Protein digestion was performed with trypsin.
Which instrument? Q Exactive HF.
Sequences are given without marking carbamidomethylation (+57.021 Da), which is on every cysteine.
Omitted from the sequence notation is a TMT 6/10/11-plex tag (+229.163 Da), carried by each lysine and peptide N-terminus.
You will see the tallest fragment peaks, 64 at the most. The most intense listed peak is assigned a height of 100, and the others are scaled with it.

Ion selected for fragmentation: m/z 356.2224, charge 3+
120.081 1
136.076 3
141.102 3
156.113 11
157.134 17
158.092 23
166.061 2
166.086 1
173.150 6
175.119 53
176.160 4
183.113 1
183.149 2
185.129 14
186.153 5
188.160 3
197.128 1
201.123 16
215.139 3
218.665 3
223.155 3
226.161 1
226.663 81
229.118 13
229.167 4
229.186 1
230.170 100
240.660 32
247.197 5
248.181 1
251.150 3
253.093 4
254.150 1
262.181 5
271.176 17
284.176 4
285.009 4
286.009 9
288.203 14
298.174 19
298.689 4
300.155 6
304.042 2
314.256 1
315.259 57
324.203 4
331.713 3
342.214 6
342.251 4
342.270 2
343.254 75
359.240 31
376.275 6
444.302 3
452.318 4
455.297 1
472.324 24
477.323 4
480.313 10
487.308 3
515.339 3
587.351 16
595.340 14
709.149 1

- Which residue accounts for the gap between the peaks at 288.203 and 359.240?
  The observed gap, 71.037, agrees with the residue mass of alanine (A), 71.037.

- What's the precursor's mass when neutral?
  From (m/z − 1.00728) × 3 we get 1065.645 Da.

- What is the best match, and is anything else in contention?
  IHDLALR, 99%

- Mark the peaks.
  157.13 is int. LA-28; 158.09 is y1-17; 175.12 is y1; 185.13 is int. LA; 201.12 is int. DL-28; 229.12 is int. DL; 230.17 is intact tag; 240.66 is b2^2+; 253.09 is int. HD; 271.18 is y2-17; 288.20 is y2; 298.17 is b3^2+; 300.16 is int. DLA; 315.26 is a1; 342.21 is y3-17; 343.25 is b1; 359.24 is y3; 452.32 is a2; 455.30 is y4-17; 472.32 is y4; 480.31 is b2; 587.35 is y5; 595.34 is b3

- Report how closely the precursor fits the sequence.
  A theoretical m/z of 356.2239 puts the error at -4.1 ppm.

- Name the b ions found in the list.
  b1, b2 and b3.

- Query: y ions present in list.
  y1, y2, y3, y4 and y5.

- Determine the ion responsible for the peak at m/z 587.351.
  The peak at m/z 587.351 belongs to y5, i.e. the last 5 residues (DLALR), charge 1+.